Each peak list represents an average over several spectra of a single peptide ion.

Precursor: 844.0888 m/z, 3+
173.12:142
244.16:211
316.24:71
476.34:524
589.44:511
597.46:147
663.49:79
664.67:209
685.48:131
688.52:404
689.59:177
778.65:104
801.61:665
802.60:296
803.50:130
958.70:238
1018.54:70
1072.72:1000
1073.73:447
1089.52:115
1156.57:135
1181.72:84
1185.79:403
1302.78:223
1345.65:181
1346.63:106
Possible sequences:
  AKTDADGGEENEQIDGVLVLSIEK, probability 90%
Modifications: none; Molecular formula: C106H176N28O43; Bonds covered: 7 of 23
Fragment matches: y4+ at 476.34, y5+ +L at 589.44, y6+ +V at 688.52, y7+ +L at 801.61, y10+ +DGV at 1072.72, y11+ +I at 1185.79, b5++ at 244.16, b13+ at 1345.65, b15-H2O++ at 778.65, b20-H2O++ at 1018.54, b13-H2O++ or b13-NH3++ at 664.67, y6+ isotope at 689.59, y7+ isotope at 802.60, y10+ isotope at 1073.73, b13+ isotope at 1346.63

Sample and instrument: This sample is of Zea mays origin. Ion dissociation was performed by HCD. Fragment m/z values are accurate only to about 0.5.